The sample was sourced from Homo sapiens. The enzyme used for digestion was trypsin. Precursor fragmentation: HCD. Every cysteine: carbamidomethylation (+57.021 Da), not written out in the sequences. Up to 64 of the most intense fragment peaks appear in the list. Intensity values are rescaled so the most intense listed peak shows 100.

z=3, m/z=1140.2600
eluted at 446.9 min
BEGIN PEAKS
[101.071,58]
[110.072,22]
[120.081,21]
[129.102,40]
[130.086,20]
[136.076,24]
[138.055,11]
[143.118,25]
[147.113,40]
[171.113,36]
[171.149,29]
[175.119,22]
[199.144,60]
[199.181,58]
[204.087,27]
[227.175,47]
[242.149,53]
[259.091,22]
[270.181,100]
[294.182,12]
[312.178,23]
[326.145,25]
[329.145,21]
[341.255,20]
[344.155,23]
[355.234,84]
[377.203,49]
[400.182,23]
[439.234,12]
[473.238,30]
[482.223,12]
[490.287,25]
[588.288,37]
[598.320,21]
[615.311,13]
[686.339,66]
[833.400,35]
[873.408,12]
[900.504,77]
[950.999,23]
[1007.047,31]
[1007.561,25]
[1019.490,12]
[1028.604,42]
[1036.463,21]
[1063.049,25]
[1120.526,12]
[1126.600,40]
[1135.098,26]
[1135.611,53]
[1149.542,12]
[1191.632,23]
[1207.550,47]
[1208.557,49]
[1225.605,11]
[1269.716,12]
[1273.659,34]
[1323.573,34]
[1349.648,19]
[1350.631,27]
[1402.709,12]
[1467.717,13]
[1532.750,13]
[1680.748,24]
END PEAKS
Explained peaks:
| m/z | ion |
|---|---|
| 147.113 | y1+ |
| 377.203 | y3+ |
| 490.287 | y4+ |
| 900.504 | y8+ |
| 1028.604 | y9+ |
| 1007.047 | y17++ |
| 1135.098 | y19++ |
| 1191.632 | y20++ |
| 227.175 | b2+ |
| 355.234 | b3+ |
| 615.311 | b5+ |
| 873.408 | b7+ |
| 1036.463 | b8+ |
| 1149.542 | b9+ |
| 129.102 | y1-H2O+ |
| 130.086 | y1-NH3+ |
| 1126.600 | y19-NH3++ |
| 199.181 | a2+ |
| 101.071 | immonium Q |
| 136.076 | immonium Y |
Call: ILQMEEEYIQQLCEDIIQLKPDVVITEK selected as M+1, probability 75%; alternatively ILQMEEEYIQQLCEDIIQ(+0.98)LKPDVVITEK, probability 5%
Observed mass: 3417.758 Da (M+1 peak)